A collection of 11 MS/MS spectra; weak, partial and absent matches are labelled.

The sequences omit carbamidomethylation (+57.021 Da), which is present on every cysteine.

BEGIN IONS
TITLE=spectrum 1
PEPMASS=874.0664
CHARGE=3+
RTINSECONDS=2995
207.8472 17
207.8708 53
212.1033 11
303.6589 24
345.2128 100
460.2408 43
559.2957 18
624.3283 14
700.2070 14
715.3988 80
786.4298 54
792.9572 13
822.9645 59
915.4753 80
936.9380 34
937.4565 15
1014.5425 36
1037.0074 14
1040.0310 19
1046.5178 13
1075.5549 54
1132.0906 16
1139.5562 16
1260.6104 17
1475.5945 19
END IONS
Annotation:
m/z 345.2128: y3 +PTK
m/z 460.2408: y4 +D
m/z 715.3988: y7 +GVV
m/z 786.4298: y8 +A
m/z 915.4753: y9 +E
m/z 1014.5425: y10 +V
m/z 1260.6104: y12 +DM
m/z 1475.5945: b14
Candidate peptides:
* GNYGYNAATGEYVDMVEAGVVDPTK, probability 0.90
Monoisotopic mass: 2619.1799 Da
Neutral mass: 2619.177 Da

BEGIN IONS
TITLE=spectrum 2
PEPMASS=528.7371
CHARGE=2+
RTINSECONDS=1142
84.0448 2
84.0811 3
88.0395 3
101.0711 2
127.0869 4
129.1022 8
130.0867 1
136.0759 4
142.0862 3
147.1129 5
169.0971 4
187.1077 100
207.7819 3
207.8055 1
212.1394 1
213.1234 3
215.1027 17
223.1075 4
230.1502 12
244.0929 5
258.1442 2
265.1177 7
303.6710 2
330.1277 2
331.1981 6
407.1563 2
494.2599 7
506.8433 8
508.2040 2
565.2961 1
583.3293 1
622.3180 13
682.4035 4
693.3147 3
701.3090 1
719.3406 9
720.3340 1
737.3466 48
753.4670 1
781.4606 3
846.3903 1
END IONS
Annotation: none made
Candidate peptides: no confident match
Neutral mass: 1055.460 Da

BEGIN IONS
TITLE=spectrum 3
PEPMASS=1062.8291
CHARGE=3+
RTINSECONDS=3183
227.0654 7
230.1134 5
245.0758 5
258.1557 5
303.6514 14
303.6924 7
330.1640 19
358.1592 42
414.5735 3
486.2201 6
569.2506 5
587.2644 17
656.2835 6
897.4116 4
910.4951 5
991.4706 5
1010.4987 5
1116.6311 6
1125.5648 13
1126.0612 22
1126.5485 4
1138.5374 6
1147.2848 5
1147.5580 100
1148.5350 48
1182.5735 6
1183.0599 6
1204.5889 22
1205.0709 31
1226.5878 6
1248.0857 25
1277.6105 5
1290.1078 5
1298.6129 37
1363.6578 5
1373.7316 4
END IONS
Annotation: none made
Candidate peptides: none found
Neutral mass: 3185.465 Da

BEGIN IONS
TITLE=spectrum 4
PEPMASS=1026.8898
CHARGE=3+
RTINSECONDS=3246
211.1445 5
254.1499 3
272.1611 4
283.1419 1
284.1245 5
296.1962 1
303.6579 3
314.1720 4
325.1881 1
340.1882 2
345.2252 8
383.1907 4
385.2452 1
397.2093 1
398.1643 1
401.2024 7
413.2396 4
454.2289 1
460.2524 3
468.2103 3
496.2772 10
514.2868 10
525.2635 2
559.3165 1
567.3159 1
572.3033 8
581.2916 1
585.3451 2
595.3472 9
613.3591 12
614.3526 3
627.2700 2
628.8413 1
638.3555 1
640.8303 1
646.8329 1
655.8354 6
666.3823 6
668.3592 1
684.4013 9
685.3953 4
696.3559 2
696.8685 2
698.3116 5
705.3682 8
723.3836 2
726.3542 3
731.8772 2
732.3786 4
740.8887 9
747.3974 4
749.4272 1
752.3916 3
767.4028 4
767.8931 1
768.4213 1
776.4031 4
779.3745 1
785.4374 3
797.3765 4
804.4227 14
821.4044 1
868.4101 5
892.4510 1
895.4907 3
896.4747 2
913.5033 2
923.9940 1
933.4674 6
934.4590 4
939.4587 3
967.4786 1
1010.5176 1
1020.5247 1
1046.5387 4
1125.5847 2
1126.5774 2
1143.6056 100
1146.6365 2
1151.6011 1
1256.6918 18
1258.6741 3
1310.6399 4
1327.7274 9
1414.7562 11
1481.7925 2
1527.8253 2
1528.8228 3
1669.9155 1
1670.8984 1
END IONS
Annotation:
m/z 345.2252: y3 +AVR
m/z 460.2524: y4 +D
m/z 559.3165: y5 +V
m/z 747.3974: y7 +ST
m/z 804.4227: y8 +G
m/z 933.4674: y9 +E
m/z 1046.5387: y10 +L
m/z 1143.6056: y11 +P
m/z 572.3033: y11²⁺
m/z 1256.6918: y12 +L
m/z 628.8413: y12²⁺
m/z 1327.7274: y13 +A
m/z 1414.7562: y14 +S
m/z 1527.8253: y15 +L
m/z 1669.9155: y17 +AA
m/z 272.1611: b3 +TVA
m/z 401.2024: b4 +E
m/z 514.2868: b5 +L
m/z 613.3591: b6 +V
m/z 684.4013: b7 +A
m/z 785.4374: b8 +T
m/z 913.5033: b9 +Q
m/z 1310.6399: b13
m/z 1125.5847: y11-H2O
m/z 1126.5774: y11-NH3
m/z 254.1499: b3-H2O
m/z 383.1907: b4-H2O
m/z 496.2772: b5-H2O
m/z 595.3472: b6-H2O
m/z 666.3823: b7-H2O
m/z 895.4907: b9-H2O
m/z 896.4747: b9-NH3
m/z 1010.5176: b10-NH3
m/z 211.1445: int(LP)
m/z 283.1419: int(NPA)
m/z 284.1245: int(PAD)
m/z 314.1720: int(AEL)
m/z 340.1882: int(PLE)
m/z 385.2452: int(LVAT)
m/z 397.2093: int(PLEG)
m/z 413.2396: int(VAEL)
m/z 454.2289: int(PADVA)
m/z 1528.8228: y15 isotope
Candidate peptides:
* TVAELVATQNPADVAALSALPLEGSTVDAVR, probability 0.99
Monoisotopic mass: 3077.6245 Da
From protein: Elongation factor Ts (tsf, A0A0J5WH63)
Neutral mass: 3077.648 Da

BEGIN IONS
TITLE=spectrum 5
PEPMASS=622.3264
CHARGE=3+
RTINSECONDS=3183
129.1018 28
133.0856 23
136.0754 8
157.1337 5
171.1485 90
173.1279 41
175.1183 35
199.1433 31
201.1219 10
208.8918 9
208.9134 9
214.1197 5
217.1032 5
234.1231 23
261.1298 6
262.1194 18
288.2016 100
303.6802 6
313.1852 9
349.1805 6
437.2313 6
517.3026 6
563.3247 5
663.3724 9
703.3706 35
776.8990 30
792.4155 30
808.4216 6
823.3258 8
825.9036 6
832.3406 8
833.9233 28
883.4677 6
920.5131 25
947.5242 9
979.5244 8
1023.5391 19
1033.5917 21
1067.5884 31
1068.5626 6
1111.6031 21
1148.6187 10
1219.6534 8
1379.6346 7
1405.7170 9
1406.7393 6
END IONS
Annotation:
m/z 175.1183: y1 +R
m/z 288.2016: y2 +L
m/z 663.3724: y5 +IFD
m/z 792.4155: y6 +E
m/z 920.5131: y7 +K
m/z 1033.5917: y8 +I
m/z 517.3026: y8²⁺
m/z 1148.6187: y9 +D
m/z 1219.6534: y10 +A
m/z 1405.7170: y12 +GE
m/z 703.3706: y12²⁺
m/z 776.8990: y13²⁺ +F
m/z 833.9233: y14²⁺ +N
m/z 883.4677: y15²⁺ +V
m/z 199.1433: b2 +VV
m/z 313.1852: b3 +N
m/z 171.1485: a2
m/z 234.1231: int(NF-CO)
m/z 262.1194: int(NF)
Candidate peptides:
* VVNFGEADIKEIFDLR, probability 0.90
Monoisotopic mass: 1863.9731 Da
Neutral mass: 1863.957 Da

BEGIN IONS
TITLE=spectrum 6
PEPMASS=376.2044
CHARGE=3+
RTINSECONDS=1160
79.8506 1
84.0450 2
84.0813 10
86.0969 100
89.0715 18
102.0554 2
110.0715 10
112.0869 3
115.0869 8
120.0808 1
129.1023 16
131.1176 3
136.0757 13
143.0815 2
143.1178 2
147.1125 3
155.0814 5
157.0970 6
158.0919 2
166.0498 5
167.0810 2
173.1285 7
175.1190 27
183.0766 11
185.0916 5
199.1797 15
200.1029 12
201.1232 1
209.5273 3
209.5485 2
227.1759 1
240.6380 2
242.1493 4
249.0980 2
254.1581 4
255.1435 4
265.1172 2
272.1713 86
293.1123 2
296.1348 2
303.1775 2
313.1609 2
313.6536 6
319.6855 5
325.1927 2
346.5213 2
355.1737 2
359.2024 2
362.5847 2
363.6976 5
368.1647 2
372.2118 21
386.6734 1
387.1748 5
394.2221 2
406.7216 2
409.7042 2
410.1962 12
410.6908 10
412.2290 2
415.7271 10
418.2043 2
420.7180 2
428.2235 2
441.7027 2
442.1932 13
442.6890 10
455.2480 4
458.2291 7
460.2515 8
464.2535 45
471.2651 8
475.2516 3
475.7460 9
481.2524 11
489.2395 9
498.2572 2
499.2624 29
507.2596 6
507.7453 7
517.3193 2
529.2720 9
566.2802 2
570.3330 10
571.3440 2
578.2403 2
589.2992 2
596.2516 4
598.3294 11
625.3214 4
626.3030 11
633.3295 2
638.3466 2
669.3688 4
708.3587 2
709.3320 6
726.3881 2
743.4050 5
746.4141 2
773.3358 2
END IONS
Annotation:
m/z 175.1190: y1 +R
m/z 272.1713: y2 +P
m/z 529.2720: y5 +DAA
m/z 464.2535: y8²⁺ +LER
m/z 200.1029: b2 +AQ
m/z 598.3294: b5 +LER
m/z 428.2235: b8²⁺ +DAA
m/z 158.0919: y1-NH3
m/z 255.1435: y2-NH3
m/z 455.2480: y8-H2O²⁺
m/z 183.0766: b2-NH3
m/z 570.3330: a5
m/z 115.0869: int(AA-CO)
m/z 143.0815: int(AA)
m/z 242.1493: int(QL)
m/z 84.0450: imm E-H2O
m/z 86.0969: imm L/I
m/z 102.0554: imm E
m/z 112.0869: imm R-NH3
Candidate peptides:
* AQLERDAAPR, probability 0.35
Neutral mass: 1125.591 Da
Probably mixed in: ILQM[Oxidation]HANER/3 at m/z 376.53, with b2 227.1759, y3 418.2043, y4 489.2395, y5 626.3030, y6 773.3358

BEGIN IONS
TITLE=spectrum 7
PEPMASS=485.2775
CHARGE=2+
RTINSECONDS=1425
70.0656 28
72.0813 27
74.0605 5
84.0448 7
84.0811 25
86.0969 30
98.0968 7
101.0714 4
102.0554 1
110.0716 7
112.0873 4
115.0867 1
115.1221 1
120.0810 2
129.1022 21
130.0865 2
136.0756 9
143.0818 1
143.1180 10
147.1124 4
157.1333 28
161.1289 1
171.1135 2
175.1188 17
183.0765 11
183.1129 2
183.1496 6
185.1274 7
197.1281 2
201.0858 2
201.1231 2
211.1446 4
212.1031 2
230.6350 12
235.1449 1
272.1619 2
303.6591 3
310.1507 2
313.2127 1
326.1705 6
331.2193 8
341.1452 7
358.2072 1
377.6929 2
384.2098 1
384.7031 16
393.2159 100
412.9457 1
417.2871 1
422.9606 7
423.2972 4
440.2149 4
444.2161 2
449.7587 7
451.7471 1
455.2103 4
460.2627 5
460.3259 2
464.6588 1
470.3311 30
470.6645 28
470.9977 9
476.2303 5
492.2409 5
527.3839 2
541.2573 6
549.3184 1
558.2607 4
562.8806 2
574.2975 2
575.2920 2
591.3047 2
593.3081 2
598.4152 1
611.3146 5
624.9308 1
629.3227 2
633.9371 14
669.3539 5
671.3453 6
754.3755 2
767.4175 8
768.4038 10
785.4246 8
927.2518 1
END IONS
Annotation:
m/z 175.1188: y1 +R
m/z 331.2193: y2 +R
m/z 460.2627: y3 +E
m/z 575.2920: y4 +D
m/z 785.4246: y6 +PL
m/z 393.2159: y6²⁺
m/z 449.7587: y7²⁺ +L
m/z 185.1274: b2 +AL
m/z 558.2607: y4-NH3
m/z 671.3453: y5-NH3
m/z 767.4175: y6-H2O
m/z 768.4038: y6-NH3
m/z 384.2098: y6-H2O²⁺
m/z 384.7031: y6-NH3²⁺
m/z 157.1333: a2
m/z 183.1496: int(LP-CO)
m/z 211.1446: int(LP)
m/z 326.1705: int(PLD)
m/z 455.2103: int(PLDE)
m/z 611.3146: int(PLDER)
m/z 70.0656: imm P
m/z 84.0448: imm E-H2O
m/z 86.0969: imm L/I
m/z 102.0554: imm E
m/z 112.0873: imm R-NH3
Candidate peptides:
* ALPLDERR, probability 0.90
Monoisotopic mass: 968.5403 Da
Neutral mass: 968.540 Da

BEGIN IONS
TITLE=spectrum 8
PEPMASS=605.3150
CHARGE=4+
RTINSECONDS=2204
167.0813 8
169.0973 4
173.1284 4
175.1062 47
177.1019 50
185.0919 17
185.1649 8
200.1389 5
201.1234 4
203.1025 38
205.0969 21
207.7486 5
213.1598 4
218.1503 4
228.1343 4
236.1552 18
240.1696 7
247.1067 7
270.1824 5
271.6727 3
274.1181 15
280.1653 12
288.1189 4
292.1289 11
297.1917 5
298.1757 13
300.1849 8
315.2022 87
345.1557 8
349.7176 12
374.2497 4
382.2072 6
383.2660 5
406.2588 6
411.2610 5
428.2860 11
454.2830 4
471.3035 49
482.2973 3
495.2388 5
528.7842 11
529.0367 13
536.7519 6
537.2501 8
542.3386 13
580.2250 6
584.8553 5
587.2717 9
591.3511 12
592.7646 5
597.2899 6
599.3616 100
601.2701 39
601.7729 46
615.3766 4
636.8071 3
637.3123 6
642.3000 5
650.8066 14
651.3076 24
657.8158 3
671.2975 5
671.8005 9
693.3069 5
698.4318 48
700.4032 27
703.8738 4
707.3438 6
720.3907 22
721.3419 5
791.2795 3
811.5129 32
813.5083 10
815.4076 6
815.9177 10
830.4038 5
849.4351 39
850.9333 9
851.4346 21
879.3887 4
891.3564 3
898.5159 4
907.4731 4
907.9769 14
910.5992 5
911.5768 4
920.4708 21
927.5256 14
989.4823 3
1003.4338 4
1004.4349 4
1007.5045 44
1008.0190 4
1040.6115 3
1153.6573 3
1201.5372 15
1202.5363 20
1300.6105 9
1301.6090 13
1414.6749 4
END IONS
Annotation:
m/z 218.1503: y2 +AK
m/z 315.2022: y3 +P
m/z 471.3035: y4 +R
m/z 236.1552: y4²⁺
m/z 542.3386: y5 +A
m/z 271.6727: y5²⁺
m/z 1202.5363: b11
m/z 601.7729: b11²⁺
m/z 1301.6090: b12 +V
m/z 651.3076: b12²⁺
m/z 200.1389: y2-H2O
m/z 201.1234: y2-NH3
m/z 297.1917: y3-H2O
m/z 298.1757: y3-NH3
m/z 454.2830: y4-NH3
m/z 592.7646: b11-H2O²⁺
m/z 642.3000: b12-H2O²⁺
Candidate peptides:
* M[Oxidation]ADIQVERADGVM[Oxidation]TITIARPAK, probability 0.45
Neutral mass: 2417.231 Da

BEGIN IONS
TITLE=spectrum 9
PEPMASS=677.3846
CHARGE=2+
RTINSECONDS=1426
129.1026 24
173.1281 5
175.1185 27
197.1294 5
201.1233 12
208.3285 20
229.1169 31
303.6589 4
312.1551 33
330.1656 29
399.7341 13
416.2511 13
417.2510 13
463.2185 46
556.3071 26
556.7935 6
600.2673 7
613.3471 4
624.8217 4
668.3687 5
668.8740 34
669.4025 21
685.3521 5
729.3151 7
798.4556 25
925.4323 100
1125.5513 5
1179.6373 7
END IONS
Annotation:
m/z 175.1185: y1 +R
m/z 669.4025: y5
m/z 798.4556: y6 +E
m/z 399.7341: y6²⁺
m/z 556.7935: y9²⁺ +QAD
m/z 613.3471: y10²⁺ +I
m/z 556.3071: b5
m/z 685.3521: b6 +E
m/z 1179.6373: b10
m/z 668.3687: precursor-H2O²⁺
m/z 668.8740: precursor-NH3²⁺
Candidate peptides:
* KIQADEPQLRR, probability 0.85
Monoisotopic mass: 1352.7524 Da
From protein: Uncharacterized protein (C5615_17885, A0A2S8IQJ2)
Neutral mass: 1352.755 Da

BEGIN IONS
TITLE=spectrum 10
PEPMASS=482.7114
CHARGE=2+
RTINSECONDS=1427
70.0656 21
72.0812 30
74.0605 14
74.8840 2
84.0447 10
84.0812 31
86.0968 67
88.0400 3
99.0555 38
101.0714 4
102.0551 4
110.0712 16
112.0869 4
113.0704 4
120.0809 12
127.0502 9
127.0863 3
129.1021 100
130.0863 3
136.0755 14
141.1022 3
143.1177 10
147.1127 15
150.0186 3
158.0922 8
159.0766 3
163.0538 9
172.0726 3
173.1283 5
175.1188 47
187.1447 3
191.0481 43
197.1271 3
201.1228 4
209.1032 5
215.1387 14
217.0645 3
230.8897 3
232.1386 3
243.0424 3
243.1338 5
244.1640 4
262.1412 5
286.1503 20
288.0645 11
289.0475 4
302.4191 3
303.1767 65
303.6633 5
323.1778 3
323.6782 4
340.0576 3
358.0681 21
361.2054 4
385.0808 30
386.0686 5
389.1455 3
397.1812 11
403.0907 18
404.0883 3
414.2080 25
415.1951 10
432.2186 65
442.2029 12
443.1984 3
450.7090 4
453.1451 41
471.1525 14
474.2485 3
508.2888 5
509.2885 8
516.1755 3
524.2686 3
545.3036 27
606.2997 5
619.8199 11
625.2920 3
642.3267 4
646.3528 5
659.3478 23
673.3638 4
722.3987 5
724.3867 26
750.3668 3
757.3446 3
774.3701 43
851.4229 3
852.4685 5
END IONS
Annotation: none made
Candidate peptides: unassigned
Neutral mass: 963.408 Da

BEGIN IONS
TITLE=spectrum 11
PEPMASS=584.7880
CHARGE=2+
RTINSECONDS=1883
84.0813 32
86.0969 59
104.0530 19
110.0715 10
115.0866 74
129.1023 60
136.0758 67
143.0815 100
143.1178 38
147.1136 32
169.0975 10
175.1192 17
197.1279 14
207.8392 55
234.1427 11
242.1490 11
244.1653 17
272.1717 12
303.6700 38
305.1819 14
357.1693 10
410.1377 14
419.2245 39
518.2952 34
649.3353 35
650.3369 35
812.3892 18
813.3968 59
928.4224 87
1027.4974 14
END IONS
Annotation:
m/z 147.1136: y1 +K
m/z 234.1427: y2 +S
m/z 305.1819: y3 +A
m/z 419.2245: y4 +N
m/z 518.2952: y5 +V
m/z 649.3353: y6 +M
m/z 812.3892: y7 +Y
m/z 143.0815: b2 +AA
m/z 242.1490: b3 +V
m/z 129.1023: y1-H2O
m/z 115.0866: a2
m/z 410.1377: int(DYM)
m/z 84.0813: imm K-NH3
m/z 104.0530: imm M
m/z 136.0758: imm Y
Candidate peptides:
* AAVDYMVNASK, probability 0.80
* AAVDYMVNSAK, probability 0.20
Neutral mass: 1167.561 Da

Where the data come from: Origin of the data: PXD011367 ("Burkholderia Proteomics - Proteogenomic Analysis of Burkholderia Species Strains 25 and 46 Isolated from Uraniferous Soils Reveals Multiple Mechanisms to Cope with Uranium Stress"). Source organism: Burkholderia sp. H5.7(2011). Cell pellets lysed in SDS buffer with freeze-thaw and bead beating; SDS-PAGE lanes cut into four sections, in-gel trypsin digestion; nanoLC C18 60 min gradient, Q Exactive HF data-dependent MS/MS; three technical replicates. Sample conditions: strain: SRS-46; genome: SAMN08567954; material: cells; treatment: uranyl nitrate; dose: 1000 µM uranium; time: 1 day; medium: 4 M medium with 0.04% yeast extract. Proteolysis was carried out with trypsin.